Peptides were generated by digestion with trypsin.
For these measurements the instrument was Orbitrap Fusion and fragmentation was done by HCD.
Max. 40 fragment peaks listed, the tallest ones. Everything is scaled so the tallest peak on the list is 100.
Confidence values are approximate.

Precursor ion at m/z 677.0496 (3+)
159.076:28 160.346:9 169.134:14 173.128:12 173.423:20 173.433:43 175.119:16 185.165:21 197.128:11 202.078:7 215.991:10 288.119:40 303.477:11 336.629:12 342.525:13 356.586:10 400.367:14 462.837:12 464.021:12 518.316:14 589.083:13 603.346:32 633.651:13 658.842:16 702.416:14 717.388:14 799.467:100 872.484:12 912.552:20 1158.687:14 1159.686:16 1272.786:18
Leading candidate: TGEIGDGKIFVLPVSDIIR (90%)
Modified residues: none | Elemental formula: C92H153N23O28 | Share of listed intensity explained: 50% | Bond coverage: 8 of 18 | Neutral mass: 2028.127 Da | Stretches of unproven order: T1-G2, I4-I9, F10-V11, S15-I18
Annotated peaks: y7 (799.467), b3 (288.119), y5 (603.346), b2 (159.076), y8 (912.552), y10 M+1 (1159.686), y1 (175.119), internal PV-CO (169.134), y10 (1158.687), y6 (702.416), internal PV (197.128)